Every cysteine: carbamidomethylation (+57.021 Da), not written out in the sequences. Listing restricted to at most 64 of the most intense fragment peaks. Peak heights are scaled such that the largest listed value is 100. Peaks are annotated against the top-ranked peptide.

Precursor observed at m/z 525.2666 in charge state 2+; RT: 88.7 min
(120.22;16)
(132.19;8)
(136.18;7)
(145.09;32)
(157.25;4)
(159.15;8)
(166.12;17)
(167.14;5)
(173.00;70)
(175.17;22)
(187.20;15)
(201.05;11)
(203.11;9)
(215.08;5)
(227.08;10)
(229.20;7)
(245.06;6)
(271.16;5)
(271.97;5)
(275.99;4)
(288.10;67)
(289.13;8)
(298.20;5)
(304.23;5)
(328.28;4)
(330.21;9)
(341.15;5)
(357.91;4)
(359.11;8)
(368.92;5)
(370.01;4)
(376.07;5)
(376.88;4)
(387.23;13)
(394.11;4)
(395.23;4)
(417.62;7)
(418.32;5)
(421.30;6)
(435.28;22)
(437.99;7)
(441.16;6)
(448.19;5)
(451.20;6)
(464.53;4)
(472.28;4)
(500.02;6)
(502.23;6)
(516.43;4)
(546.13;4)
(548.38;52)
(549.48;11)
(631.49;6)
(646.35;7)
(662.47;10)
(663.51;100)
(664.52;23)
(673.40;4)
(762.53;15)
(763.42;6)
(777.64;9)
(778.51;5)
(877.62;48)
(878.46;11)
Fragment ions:
175.17: y1
435.28: y3
548.38: y4
663.51: y5
762.53: y6
877.62: y7
173.00: b1
288.10: b2
387.23: b3
502.23: b4
157.25: y1-H2O
418.32: y3-NH3
145.09: a1
359.11: a3
120.22: imm F
549.48: y4 isotope
664.52: y5 isotope
763.42: y6 isotope
878.46: y7 isotope
Peptide: (carb)-EDVDLFLR (high, 90%)
Elemental formula: C46H72N12O16; Precursor error: -0.3 ppm; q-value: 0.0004; Observed mass: 1048.519 Da; Order not shown by the fragments: F6-L7

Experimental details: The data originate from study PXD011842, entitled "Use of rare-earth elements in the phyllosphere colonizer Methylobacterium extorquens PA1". Organism of origin: Methylorubrum extorquens PA1. Sample details: strain: PA1; material: bacterial cells. Protease used: trypsin. The fragmentation method was HCD, and the measurements were made on Orbitrap Fusion. Fragment tolerance: 0.5 m/z.